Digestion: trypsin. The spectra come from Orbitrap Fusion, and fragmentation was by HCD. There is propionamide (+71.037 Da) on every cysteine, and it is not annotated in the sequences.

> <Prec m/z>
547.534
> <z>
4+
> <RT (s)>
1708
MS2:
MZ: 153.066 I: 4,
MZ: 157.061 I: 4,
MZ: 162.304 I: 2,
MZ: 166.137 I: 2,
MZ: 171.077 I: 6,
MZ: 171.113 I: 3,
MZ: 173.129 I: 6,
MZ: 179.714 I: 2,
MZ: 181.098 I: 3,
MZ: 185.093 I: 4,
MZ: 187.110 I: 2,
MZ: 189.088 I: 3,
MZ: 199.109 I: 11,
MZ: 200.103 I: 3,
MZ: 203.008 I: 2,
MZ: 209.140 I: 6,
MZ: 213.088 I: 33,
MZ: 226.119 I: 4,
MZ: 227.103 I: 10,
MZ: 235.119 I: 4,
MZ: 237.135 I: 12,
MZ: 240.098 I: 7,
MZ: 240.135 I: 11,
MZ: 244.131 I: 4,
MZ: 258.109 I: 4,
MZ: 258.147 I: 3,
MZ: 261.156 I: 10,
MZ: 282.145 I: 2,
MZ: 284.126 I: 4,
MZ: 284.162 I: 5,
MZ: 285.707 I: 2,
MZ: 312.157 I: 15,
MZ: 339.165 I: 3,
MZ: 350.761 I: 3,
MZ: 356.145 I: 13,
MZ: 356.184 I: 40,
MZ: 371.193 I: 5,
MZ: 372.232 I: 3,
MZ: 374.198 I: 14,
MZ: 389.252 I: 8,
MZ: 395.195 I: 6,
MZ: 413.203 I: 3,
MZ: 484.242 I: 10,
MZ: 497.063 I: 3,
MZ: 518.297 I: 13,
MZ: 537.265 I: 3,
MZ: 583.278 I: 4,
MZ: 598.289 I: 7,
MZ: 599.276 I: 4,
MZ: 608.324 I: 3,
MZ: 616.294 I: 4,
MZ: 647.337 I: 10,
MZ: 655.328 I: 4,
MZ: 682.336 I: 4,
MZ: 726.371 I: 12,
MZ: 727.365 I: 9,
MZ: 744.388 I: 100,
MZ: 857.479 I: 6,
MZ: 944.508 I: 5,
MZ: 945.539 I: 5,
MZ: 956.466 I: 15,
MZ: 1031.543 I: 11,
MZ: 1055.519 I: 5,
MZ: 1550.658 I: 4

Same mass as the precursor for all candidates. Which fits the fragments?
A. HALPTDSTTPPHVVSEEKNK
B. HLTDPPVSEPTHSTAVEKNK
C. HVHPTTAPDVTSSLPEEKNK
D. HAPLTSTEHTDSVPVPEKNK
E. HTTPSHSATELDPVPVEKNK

C, i.e. HVHPTTAPDVTSSLPEEKNK. The b and y ions that match come to 5 for A, 4 for B, 12 for C, 3 for D and 3 for E.

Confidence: 99%
Peak annotations:
- y(2), 261.156
- y(3), 389.252
- y(4), 518.297
- y(5), 647.337
- y(7), 857.479
- y(8), 944.508
- y(9), 1031.543
- b(2), 237.135
- b(3), 374.198
- b(7), 744.388
- b(9), 956.466
- b(10), 1055.519
- y(2)-NH3, 244.131
- y(6)-NH3, 727.365
- b(3)-H2O, 356.184
- b(6)-H2O, 655.328
- b(7)-H2O, 726.371
- a(2), 209.140
- int(TS-H2O), 171.077
- int(PT-CO), 171.113
- int(PT-H2O), 181.098
- int(PD-CO), 185.093
- int(TS), 189.088
- int(PT), 199.109
- int(PD), 213.088
- int(PE), 227.103
- int(HP), 235.119
- int(EK-H2O), 240.135
- int(EK), 258.147
- int(APD), 284.126
- int(PDV), 312.157
- int(PEE), 356.145
- int(PTTA), 371.193
- int(PDVT), 413.203
- int(PEEK), 484.242
- int(PTTAPD), 583.278
- int(PEEKN), 598.289